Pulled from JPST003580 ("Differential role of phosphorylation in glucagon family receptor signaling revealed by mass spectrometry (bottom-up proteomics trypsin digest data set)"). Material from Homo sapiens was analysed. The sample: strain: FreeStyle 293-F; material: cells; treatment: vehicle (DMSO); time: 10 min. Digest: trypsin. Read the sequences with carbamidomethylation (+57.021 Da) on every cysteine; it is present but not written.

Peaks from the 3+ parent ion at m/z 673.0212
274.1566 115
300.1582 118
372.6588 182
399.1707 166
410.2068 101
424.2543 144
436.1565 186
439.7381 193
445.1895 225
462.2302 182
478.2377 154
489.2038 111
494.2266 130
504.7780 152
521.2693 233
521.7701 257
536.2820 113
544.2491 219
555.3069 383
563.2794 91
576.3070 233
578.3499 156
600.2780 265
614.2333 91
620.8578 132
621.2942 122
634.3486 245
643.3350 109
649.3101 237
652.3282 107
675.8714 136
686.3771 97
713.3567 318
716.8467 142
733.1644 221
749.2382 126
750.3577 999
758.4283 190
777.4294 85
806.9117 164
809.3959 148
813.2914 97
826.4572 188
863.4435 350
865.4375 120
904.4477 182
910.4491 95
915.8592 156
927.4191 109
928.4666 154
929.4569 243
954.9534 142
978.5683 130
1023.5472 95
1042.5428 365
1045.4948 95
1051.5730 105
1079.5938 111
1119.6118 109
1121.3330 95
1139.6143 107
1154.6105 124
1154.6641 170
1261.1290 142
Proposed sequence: YGHELLINTLITSGADTAK
Assignment confidence: 90%
Mods: none | Chemical formula: C89H145N23O30 | Monoisotopic mass: 2016.0528 Da | Explained intensity: 30% | Bond coverage: 6 of 18 | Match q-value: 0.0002 | Neutral mass: 2016.042 Da | Residues the ladder does not order: Y1-L5, I7-T9, S13-K19
Ion assignments: {"462.2302": "b8-NH3++", "521.2693": "b9++", "521.7701": "b9++ isotope", "600.2780": "b5", "634.3486": "b11++", "649.3101": "y7", "675.8714": "b12-H2O++", "713.3567": "b6", "750.3577": "y8", "863.4435": "y9", "1154.6105": "b10"}